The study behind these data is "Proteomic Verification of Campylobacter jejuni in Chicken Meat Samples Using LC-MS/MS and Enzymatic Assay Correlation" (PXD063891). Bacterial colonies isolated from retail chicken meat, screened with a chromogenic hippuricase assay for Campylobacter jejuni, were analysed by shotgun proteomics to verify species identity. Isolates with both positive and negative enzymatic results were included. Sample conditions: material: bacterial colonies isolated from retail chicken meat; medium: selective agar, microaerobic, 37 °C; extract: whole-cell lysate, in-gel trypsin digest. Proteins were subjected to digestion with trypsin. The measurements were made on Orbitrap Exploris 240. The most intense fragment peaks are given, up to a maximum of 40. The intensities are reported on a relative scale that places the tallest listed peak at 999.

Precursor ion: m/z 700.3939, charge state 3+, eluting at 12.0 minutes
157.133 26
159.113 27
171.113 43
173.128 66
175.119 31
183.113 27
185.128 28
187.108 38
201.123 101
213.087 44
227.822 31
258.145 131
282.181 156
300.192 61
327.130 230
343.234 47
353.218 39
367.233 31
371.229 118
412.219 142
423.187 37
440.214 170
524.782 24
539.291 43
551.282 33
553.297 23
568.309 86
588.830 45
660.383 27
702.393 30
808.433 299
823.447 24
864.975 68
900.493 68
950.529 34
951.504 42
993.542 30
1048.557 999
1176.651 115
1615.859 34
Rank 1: LSVALPDNLKPGAYTVVWR (99%)
Modified residues: none
Calculated monoisotopic mass: 2098.1575 Da
Precursor error: +1.1 ppm
Cleavages seen: 12 of 18
What each peak is:
int. AL-CO 157.133
int. SV-CO 159.113
int. VA 171.113
a2 173.128
y1 175.119
b2-H2O 183.113
int. AL 185.128
int. SV 187.108
b2 201.123
int. PD 213.087
int. SVA 258.145
b3-H2O 282.181
b3 300.192
int. PDN 327.130
a4 343.234
b4-H2O 353.218
b4 371.229
int. LPDN 440.214
y9^2 524.782
int. PDNLK 568.309
y10^2 588.830
y5 660.383
y12^2 702.393
y14^2 808.433
y6 823.447
y15^2 864.975
y16^2 900.493
y8 951.504
y18^2 993.542
y9 1048.557
y10 1176.651
y14 1615.859